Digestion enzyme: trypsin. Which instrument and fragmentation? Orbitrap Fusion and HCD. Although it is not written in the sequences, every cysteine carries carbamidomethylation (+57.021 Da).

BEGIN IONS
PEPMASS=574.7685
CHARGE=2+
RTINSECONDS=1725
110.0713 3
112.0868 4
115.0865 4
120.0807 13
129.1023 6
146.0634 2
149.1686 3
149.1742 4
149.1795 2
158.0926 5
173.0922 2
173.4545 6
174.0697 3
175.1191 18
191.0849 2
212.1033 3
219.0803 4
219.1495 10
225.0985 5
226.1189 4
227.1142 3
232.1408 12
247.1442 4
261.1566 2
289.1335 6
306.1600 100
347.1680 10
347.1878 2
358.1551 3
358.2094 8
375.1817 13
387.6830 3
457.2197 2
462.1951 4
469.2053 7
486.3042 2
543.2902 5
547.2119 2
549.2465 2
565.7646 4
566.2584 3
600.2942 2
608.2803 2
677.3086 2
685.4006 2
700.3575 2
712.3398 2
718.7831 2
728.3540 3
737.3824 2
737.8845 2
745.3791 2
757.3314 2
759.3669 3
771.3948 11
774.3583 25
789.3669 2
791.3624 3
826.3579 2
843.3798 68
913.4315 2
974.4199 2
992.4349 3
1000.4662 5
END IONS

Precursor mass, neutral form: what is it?
Applying (m/z − 1.00728) × 2 yields 1147.522 Da.

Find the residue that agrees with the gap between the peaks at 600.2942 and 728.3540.
gap=128.0598; residue=glutamine (Q); residue mass=128.0586

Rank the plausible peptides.
  MSRPQQDMR (prob. 99%)

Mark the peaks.
ion	m/z
immonium R-NH3	112.0868
y1-NH3	158.0926
y1	175.1191
a2	191.0849
b2	219.0803
PQ internal	226.1189
y2-NH3	289.1335
y2	306.1600
a3	347.1878
b3-NH3	358.1551
b3	375.1817
y6^2	387.6830
y7-NH3^2	457.2197
PQQD internal	469.2053
y4	549.2465
precursor-H2O^2	565.7646
precursor-NH3^2	566.2584
b5	600.2942
y5	677.3086
a6	700.3575
b6	728.3540
y6-NH3	757.3314
y6	774.3583
b7-NH3	826.3579
b7	843.3798
y7-NH3	913.4315
b8	974.4199
y8-NH3	1000.4662
Likely interfering peptide: VFAGAEHSHVAQKPNK, charge 3, m/z 573.97; its peaks: b2 247.1442, y2 261.1566, y3 358.2094, y4 486.3042, y6 685.4006, b7 712.3398